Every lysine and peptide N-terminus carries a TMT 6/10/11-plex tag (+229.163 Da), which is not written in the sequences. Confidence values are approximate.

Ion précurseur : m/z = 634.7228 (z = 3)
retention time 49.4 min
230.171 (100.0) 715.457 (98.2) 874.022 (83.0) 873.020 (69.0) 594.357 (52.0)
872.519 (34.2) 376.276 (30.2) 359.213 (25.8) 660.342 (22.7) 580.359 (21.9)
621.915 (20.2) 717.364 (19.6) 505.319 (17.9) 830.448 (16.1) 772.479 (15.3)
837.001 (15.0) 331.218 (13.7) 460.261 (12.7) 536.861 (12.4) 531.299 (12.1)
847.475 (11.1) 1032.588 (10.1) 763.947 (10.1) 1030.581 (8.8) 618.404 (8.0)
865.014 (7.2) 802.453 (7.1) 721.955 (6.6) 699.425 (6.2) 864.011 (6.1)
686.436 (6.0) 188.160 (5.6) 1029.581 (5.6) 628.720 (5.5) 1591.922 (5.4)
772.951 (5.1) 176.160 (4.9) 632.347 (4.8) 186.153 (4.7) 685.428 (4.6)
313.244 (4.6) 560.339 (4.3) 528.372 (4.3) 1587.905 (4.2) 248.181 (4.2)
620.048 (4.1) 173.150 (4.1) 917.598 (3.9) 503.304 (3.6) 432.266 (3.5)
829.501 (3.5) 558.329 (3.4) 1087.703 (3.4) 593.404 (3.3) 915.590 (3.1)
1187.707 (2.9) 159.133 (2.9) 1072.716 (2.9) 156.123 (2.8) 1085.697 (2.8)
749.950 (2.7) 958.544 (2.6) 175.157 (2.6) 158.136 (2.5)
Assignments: y1 +K at 376.276 | y2 +E at 505.319 | y3 +L at 618.404 | y4 +P at 715.457 | y5 +K at 1072.716 | y5 2+ at 536.861 | y6 2+ +L at 593.404 | y7 2+ +G at 621.915 | y8 2+ +E at 686.436 | y9 2+ +A at 721.955 | y10 2+ +T at 772.479 | b1 +E at 359.213 | b2 +T at 460.261 | b3 +A at 531.299 | b4 +E at 660.342 | b5 +G at 717.364 | b6 +L at 830.448 | b7 +K at 1187.707 | b7 2+ at 594.357 | b9 2+ +PL at 699.425 | b10 2+ +E at 763.947 | a1 at 331.218 | a2 at 432.266 | a3 at 503.304 | a4 at 632.347 | a6 at 802.453 | prec-H2O 3+ at 628.720 | int. GLK at 528.372 | cleaved tag at 230.171
Ranked matches: {"ETAEGLKPLEK": "very high"}
Elemental formula: C77[13C]12H151N16[15N]3O25 | Monoisotopic mass: 1901.1442 Da | Precursor error: +1.2 ppm | Matched intensity: 60% | Bond coverage: 10 of 10 | Protein match: Pyridoxal-dependent decarboxylase domain-containing protein 1 (Dmel\CG1486, Q9VRG8) | Residues: 468-478 | Residues the ladder does not order: none

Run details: Species: Drosophila melanogaster. The sample: run type: fraction series; strain: w1118; material: thorax (skeletal muscle), male; mixed conditions: age 1 week and 8 weeks; fraction: 14. The proteins had been digested by trypsin. Acquired on Orbitrap Fusion with HCD.